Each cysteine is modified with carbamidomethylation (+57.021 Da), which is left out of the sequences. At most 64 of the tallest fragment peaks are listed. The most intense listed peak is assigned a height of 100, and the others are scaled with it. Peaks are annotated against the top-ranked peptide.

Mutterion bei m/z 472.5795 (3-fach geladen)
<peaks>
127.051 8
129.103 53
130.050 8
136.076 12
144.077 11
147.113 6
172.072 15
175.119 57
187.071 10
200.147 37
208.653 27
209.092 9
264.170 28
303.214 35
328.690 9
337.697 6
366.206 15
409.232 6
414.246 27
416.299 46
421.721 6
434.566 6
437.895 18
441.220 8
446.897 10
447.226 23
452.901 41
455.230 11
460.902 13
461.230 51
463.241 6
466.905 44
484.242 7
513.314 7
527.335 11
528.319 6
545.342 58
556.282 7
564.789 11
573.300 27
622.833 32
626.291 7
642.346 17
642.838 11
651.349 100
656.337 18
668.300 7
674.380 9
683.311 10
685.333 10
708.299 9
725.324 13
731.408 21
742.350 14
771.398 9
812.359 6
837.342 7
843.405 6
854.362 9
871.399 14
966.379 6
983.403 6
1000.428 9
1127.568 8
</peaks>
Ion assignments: a2 144.077, b2 172.072, y1 175.119, int(EG) 187.071, y3++ 208.653, y4-H2O++ 264.170, y2 303.214, y5-H2O++ 328.690, y5++ 337.697, y6++ 366.206, b4-H2O 409.232, y3 416.299, y7-H2O++ 421.721, y11+++ 434.566, prec-NH3+++ 466.905, y4-H2O 527.335, y4-NH3 528.319, y4 545.342, b5 556.282, y9-NH3++ 564.789, y9++ 573.300, y10++ 622.833, y11-H2O++ 642.346, y11-NH3++ 642.838, y11++ 651.349, b6-NH3 668.300, y5 674.380, b6 685.333, b7-NH3 725.324, y6 731.408, b7 742.350, b8-NH3 854.362, b8 871.399, b9-NH3 983.403, b9 1000.428, y9-H2O 1127.568
Leading candidate: NGVREEGEELKR
Confidence: firm, 99%
Modifications: none; Calculated monoisotopic mass: 1414.7165 Da; Error: +0.2 ppm; Protein match: Apolipophorin (GEV33_014302, A0A8J6LD42); Protein positions: 2437-2448; Species: Tenebrio molitor; Observed mass: 1414.717 Da; Residues whose order the peaks leave open: R4-E5

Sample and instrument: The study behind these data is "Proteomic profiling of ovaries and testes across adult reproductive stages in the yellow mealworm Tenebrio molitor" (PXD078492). Source organism: Tenebrio molitor. Proteolysis was carried out with trypsin. Data were collected with HCD fragmentation on Q Exactive HF.